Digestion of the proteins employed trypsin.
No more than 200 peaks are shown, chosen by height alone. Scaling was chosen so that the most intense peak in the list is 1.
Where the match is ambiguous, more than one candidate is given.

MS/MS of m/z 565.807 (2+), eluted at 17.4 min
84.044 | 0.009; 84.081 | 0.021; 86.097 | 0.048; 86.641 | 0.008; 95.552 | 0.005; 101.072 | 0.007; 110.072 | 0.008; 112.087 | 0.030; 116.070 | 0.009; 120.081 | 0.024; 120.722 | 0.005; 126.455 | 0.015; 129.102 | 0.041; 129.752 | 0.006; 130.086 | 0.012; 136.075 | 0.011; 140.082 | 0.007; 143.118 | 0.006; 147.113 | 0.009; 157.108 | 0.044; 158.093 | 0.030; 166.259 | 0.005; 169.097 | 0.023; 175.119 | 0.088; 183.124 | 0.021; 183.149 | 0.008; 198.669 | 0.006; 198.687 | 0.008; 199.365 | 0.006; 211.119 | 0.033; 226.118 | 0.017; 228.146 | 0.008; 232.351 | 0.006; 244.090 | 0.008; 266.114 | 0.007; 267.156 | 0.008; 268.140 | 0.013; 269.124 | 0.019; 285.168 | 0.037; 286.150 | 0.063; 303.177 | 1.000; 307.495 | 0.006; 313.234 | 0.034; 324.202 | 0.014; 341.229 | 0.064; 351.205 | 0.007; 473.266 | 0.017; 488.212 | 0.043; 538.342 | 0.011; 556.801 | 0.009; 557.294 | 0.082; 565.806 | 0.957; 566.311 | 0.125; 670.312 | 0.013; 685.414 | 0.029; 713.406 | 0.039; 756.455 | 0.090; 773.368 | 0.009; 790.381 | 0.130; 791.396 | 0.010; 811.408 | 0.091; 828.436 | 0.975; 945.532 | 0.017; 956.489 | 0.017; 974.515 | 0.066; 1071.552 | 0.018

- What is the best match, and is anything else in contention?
  1. RAIPGAFDQR: 0.99

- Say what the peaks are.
  84.044  imm. Q-17
86.097  imm. L/I
101.072  imm. Q
112.087  imm. R-17
120.081  imm. F
157.108  y1-18
158.093  y1-17
175.119  y1
211.119  b2-17
226.118  PGA internal
228.146  b2
285.168  y2-18
286.150  y2-17
303.177  y2
313.234  a3
324.202  b3-17
341.229  b3
488.212  PGAFD internal
556.801  p-18^2+
557.294  p-17^2+
565.806  p^2+
566.311  p^2+ isotope
685.414  a7
713.406  b7
790.381  y7
811.408  b8-17
828.436  b8
956.489  b9
974.515  y9

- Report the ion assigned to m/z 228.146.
  m/z: 228.146 | Ion: b2 | Description: the first 2 residues (RA), charge 1+

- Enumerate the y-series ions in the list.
  y1, y2, y7 and y9.